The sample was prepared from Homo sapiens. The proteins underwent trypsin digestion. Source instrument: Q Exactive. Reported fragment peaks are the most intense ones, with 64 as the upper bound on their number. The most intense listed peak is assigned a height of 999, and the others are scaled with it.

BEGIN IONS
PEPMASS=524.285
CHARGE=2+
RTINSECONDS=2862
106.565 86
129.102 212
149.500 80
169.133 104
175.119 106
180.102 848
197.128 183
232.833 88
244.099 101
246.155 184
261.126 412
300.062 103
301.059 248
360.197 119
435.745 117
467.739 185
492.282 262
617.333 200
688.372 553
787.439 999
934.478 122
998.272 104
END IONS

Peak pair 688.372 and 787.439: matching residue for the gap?
Taking the difference yields 99.067, in agreement with valine (V), residue mass 99.068.

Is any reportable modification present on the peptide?
Yes, it carries oxidation on M2 and a diglycine remnant of ubiquitin on K5.

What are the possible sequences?
LM[+15.9949]VAK[+114.0429]EAR
How sure: almost certain

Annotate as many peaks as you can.
175.119 = y1, 197.128 = b2-CH4SO, 246.155 = y2, 261.126 = b2, 360.197 = b3, 435.745 = y7-CH4SO²⁺, 467.739 = y7²⁺, 492.282 = precursor-CH4SO²⁺, 617.333 = y4, 688.372 = y5, 787.439 = y6, 934.478 = y7

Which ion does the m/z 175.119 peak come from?
What appears at m/z 175.119 is y1, namely the last residue (R), charge 1+.

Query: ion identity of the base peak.
For m/z 787.439, the assignment is y6: the last 6 residues (VAKEAR), charge 1+.